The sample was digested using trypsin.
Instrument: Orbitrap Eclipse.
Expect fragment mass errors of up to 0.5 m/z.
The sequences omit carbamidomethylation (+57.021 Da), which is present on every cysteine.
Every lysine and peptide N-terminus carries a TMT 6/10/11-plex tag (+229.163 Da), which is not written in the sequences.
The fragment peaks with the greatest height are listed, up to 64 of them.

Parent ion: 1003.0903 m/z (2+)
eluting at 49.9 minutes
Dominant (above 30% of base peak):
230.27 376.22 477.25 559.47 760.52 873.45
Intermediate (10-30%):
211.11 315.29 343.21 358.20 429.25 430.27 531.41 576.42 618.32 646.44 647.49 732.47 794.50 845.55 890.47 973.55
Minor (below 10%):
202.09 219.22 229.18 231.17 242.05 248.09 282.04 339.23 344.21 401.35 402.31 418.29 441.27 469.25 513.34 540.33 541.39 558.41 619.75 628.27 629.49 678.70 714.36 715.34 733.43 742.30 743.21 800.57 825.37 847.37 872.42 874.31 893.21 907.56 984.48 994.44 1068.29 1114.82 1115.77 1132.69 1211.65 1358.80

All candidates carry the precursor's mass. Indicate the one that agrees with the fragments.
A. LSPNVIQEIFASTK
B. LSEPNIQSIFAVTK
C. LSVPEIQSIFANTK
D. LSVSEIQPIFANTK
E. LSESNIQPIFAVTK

Best fit: E

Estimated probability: 99%
Interpreted peaks:
315.29 a1
343.21 b1
358.20 y1-H2O
376.22 y1
402.31 a2
430.27 b2
477.25 y2
531.41 a3
558.41 y3-H2O
559.47 b3
576.42 y3
618.32 a4
628.27 b4-H2O
646.44 b4
732.47 a5
742.30 b5-H2O
760.52 b5
794.50 y5
845.55 a6
873.45 b6
874.31 b6 isotope
890.47 y6-NH3
907.56 y6
973.55 a7
984.48 b7-NH3
1114.82 y8-H2O
1132.69 y8
1211.65 b9
1358.80 b10